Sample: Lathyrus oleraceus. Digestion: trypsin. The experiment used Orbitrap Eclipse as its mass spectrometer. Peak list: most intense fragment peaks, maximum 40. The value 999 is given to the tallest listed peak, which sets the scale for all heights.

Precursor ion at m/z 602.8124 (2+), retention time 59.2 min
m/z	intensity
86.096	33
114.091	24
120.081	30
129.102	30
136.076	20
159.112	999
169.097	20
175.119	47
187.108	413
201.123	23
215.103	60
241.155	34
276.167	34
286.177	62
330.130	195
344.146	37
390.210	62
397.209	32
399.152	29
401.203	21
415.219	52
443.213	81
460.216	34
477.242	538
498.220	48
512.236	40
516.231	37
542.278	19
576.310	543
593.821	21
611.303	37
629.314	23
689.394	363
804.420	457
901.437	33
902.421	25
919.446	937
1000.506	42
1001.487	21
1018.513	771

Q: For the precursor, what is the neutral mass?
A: Evaluating 2 × (m/z − 1.00728) gives 1203.610 Da.

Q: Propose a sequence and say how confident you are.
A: SVVDN(+0.98)LVSNTR (0.99)

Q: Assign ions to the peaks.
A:
159.11,a2
919.45,y8
1018.51,y9
576.31,y5
477.24,y4
804.42,y7
187.11,b2
689.39,y6
330.13,int. VDN(+0.98)
443.21,int. VDN(+0.98)L
286.18,b3
390.21,y3
215.10,int. VD
415.22,int. N(+0.98)LVS
498.22,b5-H2O
175.12,y1
1000.51,y9-H2O
344.15,int. DN(+0.98)L
516.23,b5
611.30,b6-H2O
460.22,y4-NH3
276.17,y2
901.44,y8-H2O
86.10,immonium L/I
902.42,y8-NH3
629.31,b6
401.20,b4
1001.49,y9-NH3
169.10,b2-H2O

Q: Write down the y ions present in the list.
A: y1, y2, y3, y4, y5, y6, y7, y8 and y9.

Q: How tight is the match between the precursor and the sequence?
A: Calculated m/z: 602.8120; error: +0.6 ppm.

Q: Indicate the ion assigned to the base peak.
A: You are looking at a2 at m/z 159.112, which corresponds to the first 2 residues (SV), charge 1+, minus CO.

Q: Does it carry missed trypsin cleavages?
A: There are none.